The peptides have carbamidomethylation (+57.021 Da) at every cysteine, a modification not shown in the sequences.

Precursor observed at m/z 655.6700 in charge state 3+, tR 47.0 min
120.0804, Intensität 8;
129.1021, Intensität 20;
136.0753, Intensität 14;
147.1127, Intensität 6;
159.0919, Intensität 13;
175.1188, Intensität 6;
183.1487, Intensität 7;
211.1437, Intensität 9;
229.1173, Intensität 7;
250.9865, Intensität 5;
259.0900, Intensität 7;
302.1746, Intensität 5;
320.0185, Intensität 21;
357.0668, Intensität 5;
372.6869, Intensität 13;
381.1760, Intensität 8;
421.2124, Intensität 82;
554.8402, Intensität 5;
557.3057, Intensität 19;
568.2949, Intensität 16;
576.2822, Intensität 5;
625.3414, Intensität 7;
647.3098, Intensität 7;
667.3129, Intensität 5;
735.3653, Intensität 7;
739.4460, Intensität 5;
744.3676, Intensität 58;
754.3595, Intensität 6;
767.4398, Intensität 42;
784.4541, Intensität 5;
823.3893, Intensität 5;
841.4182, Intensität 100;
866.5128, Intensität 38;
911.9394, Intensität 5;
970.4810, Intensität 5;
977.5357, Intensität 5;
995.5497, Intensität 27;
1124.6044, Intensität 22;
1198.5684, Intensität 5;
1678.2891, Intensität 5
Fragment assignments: 147.11 y1 | 576.28 y4 | 647.31 y5 | 744.37 y6 | 372.69 y6²⁺ | 841.42 y7 | 421.21 y7²⁺ | 1198.57 y10 | 557.31 b4 | 767.44 b6 | 866.51 b7 | 995.55 b8 | 1124.60 b9 | 129.10 y1-H2O | 977.54 b8-H2O | 739.45 a6 | 183.15 int(PL-CO) | 211.14 int(PL) | 229.12 int(VE) | 259.09 int(EE) | 381.18 int(PPAD) | 568.29 int(PLVEE) | 159.09 imm. W
Ranking:
- KLWEPLVEEPPADQWK: good
Molecular formula: C93H137N21O26
Calculated monoisotopic mass: 1964.0044 Da
Precursor mass error: -8.2 ppm
Cleavages seen: 9 of 15
From protein: NADH dehydrogenase [ubiquinone] 1 alpha subcomplex subunit 5 (NDUFA5, Q16718)
Organism: Homo sapiens

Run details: Species sampled: Homo sapiens. Spectra were acquired by HCD fragmentation.